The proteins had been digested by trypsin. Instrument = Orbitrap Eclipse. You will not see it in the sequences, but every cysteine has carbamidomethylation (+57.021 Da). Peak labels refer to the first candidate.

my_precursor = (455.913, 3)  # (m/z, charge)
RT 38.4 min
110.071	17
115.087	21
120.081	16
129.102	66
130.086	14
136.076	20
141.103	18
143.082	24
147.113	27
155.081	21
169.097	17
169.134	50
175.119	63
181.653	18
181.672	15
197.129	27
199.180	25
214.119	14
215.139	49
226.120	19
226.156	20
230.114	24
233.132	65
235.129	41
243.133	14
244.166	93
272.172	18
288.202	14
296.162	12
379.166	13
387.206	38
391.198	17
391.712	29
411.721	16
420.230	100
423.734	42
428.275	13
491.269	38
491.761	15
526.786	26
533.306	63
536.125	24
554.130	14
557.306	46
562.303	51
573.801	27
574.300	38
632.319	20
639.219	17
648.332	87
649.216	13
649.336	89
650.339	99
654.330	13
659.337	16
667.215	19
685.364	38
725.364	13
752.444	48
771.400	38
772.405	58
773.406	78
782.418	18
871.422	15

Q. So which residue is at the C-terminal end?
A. Arginine, R.

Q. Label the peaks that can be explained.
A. 175.12 [y1], 272.17 [y2], 428.28 [y3], 420.23 [y8++], 491.27 [y10++], 526.79 [y11++], 562.30 [y12++], 243.13 [b2], 654.33 [y6-NH3], 725.36 [y7-NH3], 411.72 [y8-NH3++], 296.16 [b3-H2O], 215.14 [a2], 214.12 [internal AAA]

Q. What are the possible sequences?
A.
1) ELAAAAPAGADRPR | near certain, 99%
Further peaks fit a co-eluting peptide: GAPGAPGLDR [z=2] - 226.12 [b3], 557.31 [y5], 685.36 [y7], 782.42 [y8]